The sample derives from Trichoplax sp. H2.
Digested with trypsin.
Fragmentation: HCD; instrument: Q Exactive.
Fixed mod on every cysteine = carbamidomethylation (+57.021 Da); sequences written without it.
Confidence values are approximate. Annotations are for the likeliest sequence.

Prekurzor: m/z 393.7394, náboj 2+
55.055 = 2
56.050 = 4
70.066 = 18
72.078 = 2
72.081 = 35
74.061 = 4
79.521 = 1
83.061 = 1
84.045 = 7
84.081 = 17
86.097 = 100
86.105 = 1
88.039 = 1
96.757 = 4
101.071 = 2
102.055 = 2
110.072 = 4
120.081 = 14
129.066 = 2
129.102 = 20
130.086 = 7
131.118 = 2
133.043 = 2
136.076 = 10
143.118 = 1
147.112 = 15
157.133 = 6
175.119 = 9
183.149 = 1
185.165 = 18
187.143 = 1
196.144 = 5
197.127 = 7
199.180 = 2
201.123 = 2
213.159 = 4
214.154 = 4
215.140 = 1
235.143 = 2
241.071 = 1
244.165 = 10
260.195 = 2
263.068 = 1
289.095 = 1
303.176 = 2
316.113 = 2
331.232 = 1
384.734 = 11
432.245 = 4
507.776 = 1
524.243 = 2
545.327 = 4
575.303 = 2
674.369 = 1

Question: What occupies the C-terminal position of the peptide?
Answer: Lysine, K.

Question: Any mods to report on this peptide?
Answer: Modifications to report: none.

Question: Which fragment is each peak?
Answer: 147.112 y1, 244.165 y2, 432.245 y4, 545.327 y5, 129.102 y1-H2O, 130.086 y1-NH3, 101.071 a1, 214.154 a2, 384.734 precursor-H2O^2+, 201.123 int LS, 70.066 P immonium, 74.061 T immonium, 84.045 Q-NH3 immonium, 84.081 K-NH3 immonium, 86.097 L/I immonium

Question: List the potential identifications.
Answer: QILSTPK, probability 0.90